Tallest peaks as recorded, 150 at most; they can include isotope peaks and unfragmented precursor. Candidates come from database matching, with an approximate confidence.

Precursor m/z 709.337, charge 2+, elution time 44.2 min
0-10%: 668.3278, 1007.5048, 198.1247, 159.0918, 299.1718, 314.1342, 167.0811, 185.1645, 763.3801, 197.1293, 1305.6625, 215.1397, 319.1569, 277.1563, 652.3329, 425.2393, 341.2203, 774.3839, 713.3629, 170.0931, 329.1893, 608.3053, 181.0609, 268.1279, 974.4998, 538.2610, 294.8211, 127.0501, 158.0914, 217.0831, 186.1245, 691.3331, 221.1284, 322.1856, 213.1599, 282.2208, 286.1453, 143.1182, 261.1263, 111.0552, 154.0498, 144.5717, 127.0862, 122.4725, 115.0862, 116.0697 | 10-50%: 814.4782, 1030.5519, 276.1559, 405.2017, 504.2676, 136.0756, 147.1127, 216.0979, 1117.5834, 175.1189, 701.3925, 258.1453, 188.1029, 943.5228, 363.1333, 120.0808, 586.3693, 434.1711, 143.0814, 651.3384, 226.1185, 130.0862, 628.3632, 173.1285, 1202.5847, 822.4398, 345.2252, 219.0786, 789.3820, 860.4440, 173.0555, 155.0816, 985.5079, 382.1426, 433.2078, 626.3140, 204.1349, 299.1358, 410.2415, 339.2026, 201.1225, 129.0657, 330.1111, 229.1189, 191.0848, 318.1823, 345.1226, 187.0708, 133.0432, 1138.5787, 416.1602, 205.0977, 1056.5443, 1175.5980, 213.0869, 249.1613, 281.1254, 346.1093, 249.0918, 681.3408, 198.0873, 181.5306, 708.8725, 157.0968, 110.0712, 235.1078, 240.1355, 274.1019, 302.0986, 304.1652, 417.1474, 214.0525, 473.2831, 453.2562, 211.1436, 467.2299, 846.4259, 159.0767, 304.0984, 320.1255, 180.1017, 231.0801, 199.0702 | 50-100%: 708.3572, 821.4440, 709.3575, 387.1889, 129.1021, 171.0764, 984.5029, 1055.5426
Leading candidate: NTM(+15.99)AYIGFVEEK
Chance of being right: 99%
PTMs: oxidation on M3
Molecular formula: C63H96N14O21S
Explained intensity: 40%
Organism: Mus musculus
Peaks accounted for:
147.1127,y1
276.1559,y2
405.2017,y3
504.2676,y4
651.3384,y5
821.4440,y7
984.5029,y8
1055.5426,y9
1202.5847,y10
216.0979,b2
363.1333,b3
434.1711,b4
129.1021,y1-H2O
130.0862,y1-NH3
258.1453,y2-H2O
387.1889,y3-H2O
691.3331,y6-NH3
1138.5787,y10-CH4SO
198.0873,b2-H2O
199.0702,b2-NH3
299.1358,b3-CH4SO
345.1226,b3-H2O
346.1093,b3-NH3
416.1602,b4-H2O
417.1474,b4-NH3
188.1029,a2
304.1652,int(GFV)
318.1823,int(IGF)
320.1255,int(TM(+15.99)A)
382.1426,int(M(+15.99)AY)
433.2078,int(GFVE)
120.0808,immonium F
136.0756,immonium Y
277.1563,y2 M+1
822.4398,y7 M+1
985.5079,y8 M+1
1056.5443,y9 M+1

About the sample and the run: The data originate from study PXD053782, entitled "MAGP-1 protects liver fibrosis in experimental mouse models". The sample material stems from Mus musculus. The study asks how loss of the microfibril protein MFAP-2 affects the extracellular matrix in fibrotic mouse liver. Livers from Mfap2 knockout mice and wild-type littermates, both given carbon tetrachloride (CCl4) for 8 weeks, were decellularized, and the insoluble matrisome of the scaffolds was compared by label-free proteomics. Liver decellularized with NaCl then SDS and acetone wash; reduced, alkylated, PNGase F deglycosylated, digested with Lys-C and trypsin, C18 desalted; nanoLC on C18 column, Orbitrap Eclipse with FAIMS, label-free DDA with HCD. Recorded for this sample: material: liver extracellular matrix scaffold; genotype: wild type (Mfap2+/+ littermate); treatment: carbon tetrachloride (CCl4) injection; time: 8 weeks of CCl4; extract: decellularized insoluble matrix, in-solution digest. Digestion of the proteins employed trypsin. Fragmentation mode: HCD.